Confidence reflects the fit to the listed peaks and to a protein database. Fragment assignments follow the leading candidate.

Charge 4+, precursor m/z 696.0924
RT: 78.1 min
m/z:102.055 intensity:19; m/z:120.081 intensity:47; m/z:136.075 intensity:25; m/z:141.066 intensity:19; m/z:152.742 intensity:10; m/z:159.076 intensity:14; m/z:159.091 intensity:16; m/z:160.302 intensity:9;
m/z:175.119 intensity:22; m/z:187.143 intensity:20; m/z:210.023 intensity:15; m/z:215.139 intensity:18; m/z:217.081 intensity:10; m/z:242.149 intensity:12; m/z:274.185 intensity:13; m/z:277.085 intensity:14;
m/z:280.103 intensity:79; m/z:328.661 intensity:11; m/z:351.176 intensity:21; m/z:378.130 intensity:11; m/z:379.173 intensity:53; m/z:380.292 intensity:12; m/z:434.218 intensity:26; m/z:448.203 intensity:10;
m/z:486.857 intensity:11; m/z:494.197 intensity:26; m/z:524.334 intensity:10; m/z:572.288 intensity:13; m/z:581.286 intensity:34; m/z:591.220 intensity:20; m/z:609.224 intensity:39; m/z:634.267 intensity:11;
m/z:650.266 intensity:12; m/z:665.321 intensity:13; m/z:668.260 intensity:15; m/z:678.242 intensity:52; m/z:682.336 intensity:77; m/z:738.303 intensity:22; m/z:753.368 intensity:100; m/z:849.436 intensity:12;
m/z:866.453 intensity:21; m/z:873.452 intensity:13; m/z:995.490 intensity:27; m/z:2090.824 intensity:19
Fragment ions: y1 +R = 175.119, y2 +V = 274.185, y3 +C(cam) = 434.218, y4 +F = 581.286, y5 +T = 682.336, y6 +A = 753.368, y7 +L = 866.453, y8 +E = 995.490, b2 +GT = 159.076, y7-17 = 849.436, b2-18 = 141.066, b7-18 = 738.303, TL-28 internal = 187.143, TL internal = 215.139, DT internal = 217.081, IQ internal = 242.149, M(ox)E internal = 277.085, TM(ox)E internal = 378.130, imm. E = 102.055, imm. F = 120.081, imm. Y = 136.075
Assignment: GTETYGFIQVTLLDTM(ox)ELATFC(cam)VR
Certainty: 90%
Also possible: none
Mods: oxidation on M16 and carbamidomethylation on C22
Chemical formula: C123H193N29O40S2
Monoisotopic mass: 2780.3401 Da
Precursor mass error: +0.1 ppm
Share of listed intensity explained: 54%
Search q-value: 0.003
Order not fixed by the main ion series: G1-T2, E3-M16

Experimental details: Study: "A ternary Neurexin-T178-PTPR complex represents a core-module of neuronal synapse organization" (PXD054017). The study covers Mus musculus and Rattus norvegicus. Digestion: trypsin.